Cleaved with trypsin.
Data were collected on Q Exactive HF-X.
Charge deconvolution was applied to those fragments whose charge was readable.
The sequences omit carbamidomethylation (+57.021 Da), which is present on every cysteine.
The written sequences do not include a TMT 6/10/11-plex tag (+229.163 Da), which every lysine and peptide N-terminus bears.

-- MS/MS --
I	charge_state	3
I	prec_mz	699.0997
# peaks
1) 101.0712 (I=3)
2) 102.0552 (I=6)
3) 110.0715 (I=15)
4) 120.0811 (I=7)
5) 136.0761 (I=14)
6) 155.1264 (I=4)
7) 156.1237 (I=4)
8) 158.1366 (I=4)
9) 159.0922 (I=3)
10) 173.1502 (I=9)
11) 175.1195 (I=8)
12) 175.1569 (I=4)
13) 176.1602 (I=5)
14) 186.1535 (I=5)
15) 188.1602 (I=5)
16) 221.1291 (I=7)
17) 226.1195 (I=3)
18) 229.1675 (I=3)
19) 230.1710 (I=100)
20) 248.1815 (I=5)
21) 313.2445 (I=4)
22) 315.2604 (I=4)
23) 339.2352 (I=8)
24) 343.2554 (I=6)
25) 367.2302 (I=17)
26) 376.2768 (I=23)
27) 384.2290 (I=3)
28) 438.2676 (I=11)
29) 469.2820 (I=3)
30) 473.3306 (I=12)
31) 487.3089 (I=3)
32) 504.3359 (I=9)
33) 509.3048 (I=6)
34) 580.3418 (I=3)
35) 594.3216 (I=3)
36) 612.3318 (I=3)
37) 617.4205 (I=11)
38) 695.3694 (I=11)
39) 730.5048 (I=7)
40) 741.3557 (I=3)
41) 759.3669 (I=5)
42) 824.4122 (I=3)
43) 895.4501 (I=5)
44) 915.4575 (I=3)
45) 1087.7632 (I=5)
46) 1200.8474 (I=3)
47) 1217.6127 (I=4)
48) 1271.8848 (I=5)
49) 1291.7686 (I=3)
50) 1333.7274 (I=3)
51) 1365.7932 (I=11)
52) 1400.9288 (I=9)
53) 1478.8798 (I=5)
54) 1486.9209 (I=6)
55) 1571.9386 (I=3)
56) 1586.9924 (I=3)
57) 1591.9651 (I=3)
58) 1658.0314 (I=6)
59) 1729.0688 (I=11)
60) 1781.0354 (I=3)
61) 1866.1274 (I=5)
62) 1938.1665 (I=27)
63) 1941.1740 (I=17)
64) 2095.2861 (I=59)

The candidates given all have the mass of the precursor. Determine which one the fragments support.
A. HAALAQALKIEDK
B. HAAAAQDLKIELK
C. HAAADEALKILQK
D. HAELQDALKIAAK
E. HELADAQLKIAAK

Candidate C. Number of matched b and y ions: 7 for A, 8 for B, 21 for C, 5 for D and 4 for E.

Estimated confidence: confident, 99%
Interpreted peaks: imm Q (101.0712); imm E (102.0552); imm H (110.0715); cleaved tag (230.1710); a1 (339.2352); b1 (367.2302); y1 (376.2768); b2 (438.2676); y2-NH3 (487.3089); y2 (504.3359); b3 (509.3048); b4 (580.3418); y3 (617.4205); b5 (695.3694); y4 (730.5048); b6 (824.4122); b7 (895.4501); y5 (1087.7632); y6 (1200.8474); y7 (1271.8848); b9 (1365.7932); y8 (1400.9288); b10 (1478.8798); y10 (1586.9924); b11 (1591.9651); y11 (1658.0314); y12 (1729.0688); precursor (2095.2861)